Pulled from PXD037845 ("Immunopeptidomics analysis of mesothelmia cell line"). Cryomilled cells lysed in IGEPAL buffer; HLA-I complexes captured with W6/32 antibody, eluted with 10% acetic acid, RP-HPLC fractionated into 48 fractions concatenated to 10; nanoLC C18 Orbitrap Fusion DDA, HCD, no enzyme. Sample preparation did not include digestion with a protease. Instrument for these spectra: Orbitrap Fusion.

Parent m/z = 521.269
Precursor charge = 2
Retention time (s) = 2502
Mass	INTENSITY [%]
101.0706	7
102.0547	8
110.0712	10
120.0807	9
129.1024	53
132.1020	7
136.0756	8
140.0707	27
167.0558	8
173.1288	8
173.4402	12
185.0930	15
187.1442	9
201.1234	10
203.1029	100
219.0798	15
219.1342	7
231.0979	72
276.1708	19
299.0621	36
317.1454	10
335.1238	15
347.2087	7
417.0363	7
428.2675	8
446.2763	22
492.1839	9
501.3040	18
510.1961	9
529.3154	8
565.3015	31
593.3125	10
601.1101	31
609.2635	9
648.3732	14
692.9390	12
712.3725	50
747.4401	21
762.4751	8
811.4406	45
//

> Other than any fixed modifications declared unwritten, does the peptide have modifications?
Yes, namely oxidation on M7.

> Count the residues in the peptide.
Residues: 9.

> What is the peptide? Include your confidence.
TEVFKAM[Oxidation]SI [almost certain]

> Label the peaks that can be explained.
102.0547: imm. E; 120.0807: imm. F; 132.1020: y1; 201.1234: y2-18; 203.1029: a2; 219.0798: int AM[Oxidation]; 219.1342: y2; 231.0979: b2; 276.1708: int FK; 347.2087: int FKA; 446.2763: int VFKA; 501.3040: y5-64; 565.3015: y5; 648.3732: y6-64; 712.3725: y6; 747.4401: y7-64; 811.4406: y7

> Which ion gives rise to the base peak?
The m/z 203.1029 peak is a2, meaning the first 2 residues (TE), charge 1+, minus CO.

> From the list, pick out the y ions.
y1, y2, y5, y6 and y7.

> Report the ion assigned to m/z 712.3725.
For m/z 712.3725, the assignment is y6: the last 6 residues (FKAMSI), charge 1+.